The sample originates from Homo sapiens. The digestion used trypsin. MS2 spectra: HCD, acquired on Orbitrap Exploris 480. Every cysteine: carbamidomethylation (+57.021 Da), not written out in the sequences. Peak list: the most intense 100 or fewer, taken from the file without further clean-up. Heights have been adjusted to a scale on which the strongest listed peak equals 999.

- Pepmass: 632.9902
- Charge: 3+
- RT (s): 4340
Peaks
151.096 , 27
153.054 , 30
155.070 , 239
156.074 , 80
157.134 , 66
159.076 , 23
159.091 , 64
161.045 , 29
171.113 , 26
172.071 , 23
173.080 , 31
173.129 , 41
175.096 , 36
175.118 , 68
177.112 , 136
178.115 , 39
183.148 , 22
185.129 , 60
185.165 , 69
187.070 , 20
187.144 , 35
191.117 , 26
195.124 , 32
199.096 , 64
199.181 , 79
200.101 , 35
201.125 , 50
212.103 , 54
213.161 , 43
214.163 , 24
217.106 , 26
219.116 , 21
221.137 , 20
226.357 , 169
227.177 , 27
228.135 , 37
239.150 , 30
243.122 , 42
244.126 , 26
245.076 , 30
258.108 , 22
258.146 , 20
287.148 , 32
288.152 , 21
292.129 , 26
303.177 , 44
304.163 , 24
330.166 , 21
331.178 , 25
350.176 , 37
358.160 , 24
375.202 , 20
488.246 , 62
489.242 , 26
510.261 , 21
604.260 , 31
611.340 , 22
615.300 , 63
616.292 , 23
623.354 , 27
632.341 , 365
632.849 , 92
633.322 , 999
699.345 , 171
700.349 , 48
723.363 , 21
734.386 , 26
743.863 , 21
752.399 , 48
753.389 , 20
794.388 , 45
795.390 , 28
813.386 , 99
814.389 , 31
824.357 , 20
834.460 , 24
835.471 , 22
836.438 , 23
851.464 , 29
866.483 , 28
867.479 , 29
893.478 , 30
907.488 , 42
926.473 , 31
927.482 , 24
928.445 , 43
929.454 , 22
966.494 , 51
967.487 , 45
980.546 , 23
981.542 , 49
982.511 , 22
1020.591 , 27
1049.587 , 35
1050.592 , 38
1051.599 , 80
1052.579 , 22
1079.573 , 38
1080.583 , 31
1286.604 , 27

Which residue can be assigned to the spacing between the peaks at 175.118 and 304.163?
The gap comes to 129.045. The residue that fits is glutamate (E), residue mass 129.043.

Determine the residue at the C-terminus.
R = arginine.

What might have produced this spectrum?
{"GLQQLASCLLNPNPSER": "firm, 99%"}

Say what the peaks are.
ion	m/z
y1	175.12
y2	304.16
y4	488.25
y6	699.35
y6++	350.18
y7	813.39
y8	926.47
y11	1286.60
b2	171.11
b6	611.34
y6 isotope	700.35
y7 isotope	814.39
y8 isotope	927.48

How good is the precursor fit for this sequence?
Expected m/z 632.9914; deviation -1.9 ppm.